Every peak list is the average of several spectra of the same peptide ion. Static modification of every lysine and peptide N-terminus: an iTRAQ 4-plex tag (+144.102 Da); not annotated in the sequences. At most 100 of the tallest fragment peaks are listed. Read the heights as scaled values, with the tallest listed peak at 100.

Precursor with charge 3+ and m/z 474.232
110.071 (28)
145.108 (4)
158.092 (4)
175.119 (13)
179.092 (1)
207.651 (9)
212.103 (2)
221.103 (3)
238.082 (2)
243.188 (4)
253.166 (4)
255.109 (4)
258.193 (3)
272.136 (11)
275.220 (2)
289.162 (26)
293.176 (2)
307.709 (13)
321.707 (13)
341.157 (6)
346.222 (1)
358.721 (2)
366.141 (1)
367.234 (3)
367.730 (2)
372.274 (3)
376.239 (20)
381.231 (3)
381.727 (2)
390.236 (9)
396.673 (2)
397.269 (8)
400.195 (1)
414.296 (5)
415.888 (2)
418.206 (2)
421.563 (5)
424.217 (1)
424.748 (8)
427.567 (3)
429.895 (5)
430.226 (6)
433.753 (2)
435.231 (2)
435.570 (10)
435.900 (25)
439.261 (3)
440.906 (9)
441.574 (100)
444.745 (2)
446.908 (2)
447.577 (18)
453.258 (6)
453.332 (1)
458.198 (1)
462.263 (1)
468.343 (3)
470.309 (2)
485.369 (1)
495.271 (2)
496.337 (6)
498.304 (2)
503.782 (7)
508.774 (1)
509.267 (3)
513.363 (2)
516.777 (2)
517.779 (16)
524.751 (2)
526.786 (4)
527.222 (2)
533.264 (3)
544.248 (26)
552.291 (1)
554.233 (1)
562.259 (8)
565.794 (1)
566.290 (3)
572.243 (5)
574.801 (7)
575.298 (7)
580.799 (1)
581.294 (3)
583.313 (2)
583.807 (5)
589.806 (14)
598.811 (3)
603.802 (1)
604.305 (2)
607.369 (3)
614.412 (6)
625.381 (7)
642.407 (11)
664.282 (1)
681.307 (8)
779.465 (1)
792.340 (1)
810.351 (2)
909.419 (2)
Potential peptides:
1. LRVEHS[Phospho]GENR (confidence 0.99)
Modifications: phosphorylation on S6
Explained intensity: 59%
Backbone bonds with an ion: 8 of 9
Residues the ladder does not order: S6-G7
Fragment matches: 110.071: imm(H), 145.108: tag ion, 158.092: y1-NH3, 175.119: y1, 207.651: b2++, 258.193: b1, 272.136: y2-NH3, 289.162: y2, 321.707: b4++, 341.157: y6-H3PO4++, 381.231: b5-H2O++, 381.727: b5-NH3++, 390.236: b5++, 397.269: b2-NH3, 400.195: y3-H2O, 414.296: b2, 418.206: y3, 424.748: b6-H3PO4++, 441.574: precursor-H3PO4+++, 453.258: b7-H3PO4++, 458.198: y4-NH3, 485.369: a3, 496.337: b3-NH3, 513.363: b3, 517.779: b8-H3PO4++, 533.264: y9-H3PO4++, 544.248: y5-H3PO4, 574.801: b9-H3PO4++, 575.298: b9-H3PO4++ 13C, 614.412: a4, 625.381: b4-NH3, 642.407: b4, 681.307: y6-H3PO4, 779.465: b5, 810.351: y7-H3PO4, 909.419: y8-H3PO4

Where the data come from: The sample derives from Plasmodium falciparum. Note that fragmentation was by HCD.